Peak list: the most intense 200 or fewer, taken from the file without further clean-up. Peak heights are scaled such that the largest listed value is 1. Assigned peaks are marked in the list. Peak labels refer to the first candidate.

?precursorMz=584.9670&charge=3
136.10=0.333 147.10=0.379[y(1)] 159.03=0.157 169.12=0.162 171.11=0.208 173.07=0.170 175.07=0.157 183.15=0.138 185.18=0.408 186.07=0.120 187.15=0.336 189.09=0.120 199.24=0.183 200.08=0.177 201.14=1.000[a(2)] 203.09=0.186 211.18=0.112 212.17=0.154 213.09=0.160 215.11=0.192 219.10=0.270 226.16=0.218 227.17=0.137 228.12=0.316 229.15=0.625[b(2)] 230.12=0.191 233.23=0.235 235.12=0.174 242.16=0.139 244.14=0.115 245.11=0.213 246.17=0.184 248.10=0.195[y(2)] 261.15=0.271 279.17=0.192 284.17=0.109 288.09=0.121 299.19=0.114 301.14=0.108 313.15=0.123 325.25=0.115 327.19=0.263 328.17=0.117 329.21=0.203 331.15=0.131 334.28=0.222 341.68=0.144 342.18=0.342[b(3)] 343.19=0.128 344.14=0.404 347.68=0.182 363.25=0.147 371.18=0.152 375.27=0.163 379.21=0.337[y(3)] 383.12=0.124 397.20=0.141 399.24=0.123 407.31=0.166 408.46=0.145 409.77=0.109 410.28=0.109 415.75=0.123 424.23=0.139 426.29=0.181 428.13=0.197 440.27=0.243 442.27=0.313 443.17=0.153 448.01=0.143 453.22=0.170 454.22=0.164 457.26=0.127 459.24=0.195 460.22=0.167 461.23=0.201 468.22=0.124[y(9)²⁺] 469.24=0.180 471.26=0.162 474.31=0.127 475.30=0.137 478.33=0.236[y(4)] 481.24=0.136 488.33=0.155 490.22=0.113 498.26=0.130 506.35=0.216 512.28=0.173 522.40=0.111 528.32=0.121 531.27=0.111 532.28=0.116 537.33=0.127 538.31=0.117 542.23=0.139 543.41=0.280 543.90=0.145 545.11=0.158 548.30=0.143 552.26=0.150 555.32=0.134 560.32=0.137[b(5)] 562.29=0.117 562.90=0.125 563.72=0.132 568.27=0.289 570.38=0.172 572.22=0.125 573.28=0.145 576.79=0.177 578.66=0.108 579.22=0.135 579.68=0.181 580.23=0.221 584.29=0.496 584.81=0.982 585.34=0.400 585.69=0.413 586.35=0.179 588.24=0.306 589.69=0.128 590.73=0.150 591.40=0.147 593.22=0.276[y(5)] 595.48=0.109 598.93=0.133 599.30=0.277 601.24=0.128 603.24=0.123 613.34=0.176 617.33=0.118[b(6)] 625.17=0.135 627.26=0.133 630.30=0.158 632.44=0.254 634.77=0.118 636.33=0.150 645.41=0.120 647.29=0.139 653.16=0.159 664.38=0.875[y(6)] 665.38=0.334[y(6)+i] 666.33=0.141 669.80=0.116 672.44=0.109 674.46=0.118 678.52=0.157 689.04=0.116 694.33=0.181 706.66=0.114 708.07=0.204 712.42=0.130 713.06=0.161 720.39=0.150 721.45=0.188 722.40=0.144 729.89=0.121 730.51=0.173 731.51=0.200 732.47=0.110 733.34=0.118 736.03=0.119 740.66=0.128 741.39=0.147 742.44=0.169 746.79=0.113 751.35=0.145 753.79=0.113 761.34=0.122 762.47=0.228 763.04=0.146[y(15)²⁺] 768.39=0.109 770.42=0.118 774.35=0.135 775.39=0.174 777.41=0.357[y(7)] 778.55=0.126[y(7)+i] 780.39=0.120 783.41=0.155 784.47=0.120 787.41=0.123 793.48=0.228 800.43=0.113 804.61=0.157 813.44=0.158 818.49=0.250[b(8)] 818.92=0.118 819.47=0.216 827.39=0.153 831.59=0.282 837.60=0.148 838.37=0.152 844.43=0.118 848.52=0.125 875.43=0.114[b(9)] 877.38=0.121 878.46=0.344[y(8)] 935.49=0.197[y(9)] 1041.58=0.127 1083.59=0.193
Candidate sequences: {"DLLFAGSNGTIADVMTK": "firm, 99%"}
Mass error: +1.6 ppm | Intensity explained: 17% | Bond coverage: 13 of 16 | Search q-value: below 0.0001 | Organism: Nitrosopumilus maritimus

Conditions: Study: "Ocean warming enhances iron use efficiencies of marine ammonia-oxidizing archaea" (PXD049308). Sample source (organism): Nitrosopumilus maritimus SCM1. Experimental condition: strain: SCM1; material: whole cells; medium: trace metal clean medium with 1 mM ammonia. enzyme=trypsin. Instrument for these spectra: Orbitrap Fusion. Fragment masses are of low resolution, good to about 0.5 m/z.